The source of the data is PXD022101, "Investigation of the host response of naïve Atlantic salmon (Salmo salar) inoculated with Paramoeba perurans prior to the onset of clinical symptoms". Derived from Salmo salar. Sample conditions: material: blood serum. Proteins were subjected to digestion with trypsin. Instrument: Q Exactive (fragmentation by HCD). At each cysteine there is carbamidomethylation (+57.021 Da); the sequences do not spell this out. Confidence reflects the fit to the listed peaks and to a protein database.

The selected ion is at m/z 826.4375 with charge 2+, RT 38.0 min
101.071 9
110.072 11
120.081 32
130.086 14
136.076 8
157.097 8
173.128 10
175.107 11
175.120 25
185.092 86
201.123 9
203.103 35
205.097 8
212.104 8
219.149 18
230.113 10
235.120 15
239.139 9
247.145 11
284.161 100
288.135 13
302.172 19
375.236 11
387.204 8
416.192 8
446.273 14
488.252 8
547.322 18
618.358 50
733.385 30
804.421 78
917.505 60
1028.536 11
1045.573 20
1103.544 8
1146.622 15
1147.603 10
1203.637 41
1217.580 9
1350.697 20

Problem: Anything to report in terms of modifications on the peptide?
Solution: No modifications to list.

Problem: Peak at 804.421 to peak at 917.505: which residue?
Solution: The gap equals 113.084 and corresponds to leucine or isoleucine (L/I), which has a residue mass of 113.084.

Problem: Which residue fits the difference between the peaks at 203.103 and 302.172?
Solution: The difference is 99.069, which corresponds to valine (V), residue mass 99.068.

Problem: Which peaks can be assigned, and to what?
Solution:
175.120 → y1
375.236 → y3
446.273 → y4
547.322 → y5
618.358 → y6
733.385 → y7
804.421 → y8
917.505 → y9
1045.573 → y10
1146.622 → y11
1203.637 → y12
1350.697 → y13
203.103 → b2
302.172 → b3
1028.536 → y10-NH3
185.092 → b2-H2O
284.161 → b3-H2O
488.252 → b5-H2O
175.107 → a2
173.128 → int TV-CO
201.123 → int TV
205.097 → int FG
212.104 → int TQ-H2O
219.149 → int VF-CO
230.113 → int TQ
247.145 → int VF
101.071 → imm. Q
120.081 → imm. F

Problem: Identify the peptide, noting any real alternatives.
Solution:
- TTVFGTQLADATATVR: 0.99

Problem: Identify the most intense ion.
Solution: m/z 284.161 is due to b3-H2O, that is, the first 3 residues (TTV), charge 1+ after loss of water.

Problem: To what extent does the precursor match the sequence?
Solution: Against the calculated m/z of 826.4361, the error is +1.7 ppm.

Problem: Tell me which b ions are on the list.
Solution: b2 and b3.

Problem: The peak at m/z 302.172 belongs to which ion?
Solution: m/z: 302.172 | Ion: b3 | Description: the first 3 residues (TTV), charge 1+